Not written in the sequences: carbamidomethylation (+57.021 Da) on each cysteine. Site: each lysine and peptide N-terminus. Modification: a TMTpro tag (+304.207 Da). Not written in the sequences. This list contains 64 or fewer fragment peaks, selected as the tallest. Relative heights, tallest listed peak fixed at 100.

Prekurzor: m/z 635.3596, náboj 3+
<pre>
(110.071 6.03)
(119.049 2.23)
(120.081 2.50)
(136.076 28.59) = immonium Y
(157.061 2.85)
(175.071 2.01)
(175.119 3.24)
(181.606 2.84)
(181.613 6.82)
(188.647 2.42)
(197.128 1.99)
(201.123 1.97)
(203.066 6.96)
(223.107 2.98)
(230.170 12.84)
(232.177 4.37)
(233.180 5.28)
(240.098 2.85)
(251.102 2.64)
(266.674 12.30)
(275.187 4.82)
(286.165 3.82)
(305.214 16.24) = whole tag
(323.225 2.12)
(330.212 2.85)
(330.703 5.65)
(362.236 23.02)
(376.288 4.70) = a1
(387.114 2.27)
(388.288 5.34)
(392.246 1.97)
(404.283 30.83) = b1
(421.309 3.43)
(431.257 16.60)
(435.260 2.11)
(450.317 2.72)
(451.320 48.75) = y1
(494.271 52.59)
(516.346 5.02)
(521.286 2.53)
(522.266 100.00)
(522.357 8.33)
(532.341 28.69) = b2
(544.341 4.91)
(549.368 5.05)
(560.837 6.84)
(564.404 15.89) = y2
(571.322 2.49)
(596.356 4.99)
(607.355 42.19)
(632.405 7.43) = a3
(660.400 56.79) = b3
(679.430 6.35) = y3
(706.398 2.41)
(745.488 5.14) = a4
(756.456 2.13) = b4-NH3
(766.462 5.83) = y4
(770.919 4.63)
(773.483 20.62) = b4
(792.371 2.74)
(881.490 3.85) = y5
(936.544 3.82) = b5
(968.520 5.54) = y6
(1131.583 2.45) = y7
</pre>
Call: VQQIYSDSDLK
Estimated probability: 99%
Also possible: none
PTMs: only the fixed ones
Error: +1.1 ppm
Explained intensity: 42%
Backbone bonds with an ion: 10 of 10
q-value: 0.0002
Observed mass: 1903.057 Da

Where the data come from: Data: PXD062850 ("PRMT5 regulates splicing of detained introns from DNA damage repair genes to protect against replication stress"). Taxonomy: Homo sapiens. The study asks why Merkel cell carcinoma cells are sensitive to PRMT5 inhibition. Cells were treated with a PRMT5 inhibitor for 4, 8 or 12 days and profiled by multiplexed TMT proteomics, alongside CRISPR screening and transcriptome analysis of detained intron splicing. Cleaved with trypsin. MS2 spectra: HCD, acquired on Orbitrap Eclipse.